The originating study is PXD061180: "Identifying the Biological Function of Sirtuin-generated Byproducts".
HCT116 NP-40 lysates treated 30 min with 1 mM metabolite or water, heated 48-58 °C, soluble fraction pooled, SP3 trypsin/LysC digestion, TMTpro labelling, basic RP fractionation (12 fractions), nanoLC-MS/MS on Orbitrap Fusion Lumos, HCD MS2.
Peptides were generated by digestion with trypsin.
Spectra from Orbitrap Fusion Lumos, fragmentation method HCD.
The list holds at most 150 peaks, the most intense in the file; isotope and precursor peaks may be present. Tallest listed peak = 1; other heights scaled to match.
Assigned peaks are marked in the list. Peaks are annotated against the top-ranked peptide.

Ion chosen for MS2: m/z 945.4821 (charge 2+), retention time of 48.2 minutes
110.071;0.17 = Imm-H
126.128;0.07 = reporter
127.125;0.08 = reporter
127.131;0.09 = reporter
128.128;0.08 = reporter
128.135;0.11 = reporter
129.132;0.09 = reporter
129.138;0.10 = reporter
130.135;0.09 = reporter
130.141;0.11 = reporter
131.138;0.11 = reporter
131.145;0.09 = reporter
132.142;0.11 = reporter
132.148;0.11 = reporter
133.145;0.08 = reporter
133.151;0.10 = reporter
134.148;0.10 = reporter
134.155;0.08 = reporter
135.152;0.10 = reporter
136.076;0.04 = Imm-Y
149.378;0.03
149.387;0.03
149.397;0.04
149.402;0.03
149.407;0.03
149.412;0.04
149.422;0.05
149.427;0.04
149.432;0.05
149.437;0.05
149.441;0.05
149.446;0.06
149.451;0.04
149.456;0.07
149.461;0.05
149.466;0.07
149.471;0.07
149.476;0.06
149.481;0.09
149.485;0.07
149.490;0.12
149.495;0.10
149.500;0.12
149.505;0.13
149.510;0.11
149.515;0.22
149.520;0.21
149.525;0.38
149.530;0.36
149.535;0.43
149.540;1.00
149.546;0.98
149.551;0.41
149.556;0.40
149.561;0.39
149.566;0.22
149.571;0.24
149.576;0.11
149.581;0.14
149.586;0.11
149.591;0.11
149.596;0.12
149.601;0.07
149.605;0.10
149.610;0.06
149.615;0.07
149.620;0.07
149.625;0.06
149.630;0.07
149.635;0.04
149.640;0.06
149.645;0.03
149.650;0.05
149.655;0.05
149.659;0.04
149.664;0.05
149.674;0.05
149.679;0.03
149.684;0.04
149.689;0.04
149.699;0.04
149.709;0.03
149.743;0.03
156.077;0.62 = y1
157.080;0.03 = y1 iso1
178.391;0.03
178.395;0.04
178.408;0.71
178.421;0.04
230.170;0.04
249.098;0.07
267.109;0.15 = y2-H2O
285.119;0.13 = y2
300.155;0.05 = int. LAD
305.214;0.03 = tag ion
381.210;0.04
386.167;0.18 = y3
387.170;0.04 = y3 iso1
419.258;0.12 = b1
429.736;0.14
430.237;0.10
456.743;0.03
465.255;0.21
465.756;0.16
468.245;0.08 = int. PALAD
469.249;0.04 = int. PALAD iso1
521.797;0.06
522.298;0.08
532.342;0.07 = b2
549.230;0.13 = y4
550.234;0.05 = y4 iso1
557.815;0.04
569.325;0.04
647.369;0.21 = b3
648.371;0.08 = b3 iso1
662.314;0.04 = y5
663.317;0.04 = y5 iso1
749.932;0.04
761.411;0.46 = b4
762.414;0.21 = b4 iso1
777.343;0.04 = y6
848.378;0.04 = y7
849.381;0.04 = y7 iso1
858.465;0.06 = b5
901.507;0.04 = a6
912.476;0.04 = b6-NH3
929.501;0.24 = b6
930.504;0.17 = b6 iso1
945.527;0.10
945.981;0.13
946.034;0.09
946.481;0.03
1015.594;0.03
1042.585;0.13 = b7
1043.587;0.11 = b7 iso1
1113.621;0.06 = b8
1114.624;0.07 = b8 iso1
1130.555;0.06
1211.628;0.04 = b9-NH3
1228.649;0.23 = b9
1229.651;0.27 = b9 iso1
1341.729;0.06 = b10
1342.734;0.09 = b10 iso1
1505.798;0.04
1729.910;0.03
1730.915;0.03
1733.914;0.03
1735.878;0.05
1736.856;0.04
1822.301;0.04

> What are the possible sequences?
(+304.21)-NIDNPALADIYTEH, very high, 99%

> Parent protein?
WD repeat-containing protein 1 (WDR1, O75083), residues 44 to 57.

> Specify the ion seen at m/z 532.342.
m/z: 532.342 | Ion: b2 | Description: the first 2 residues (NI), charge 1+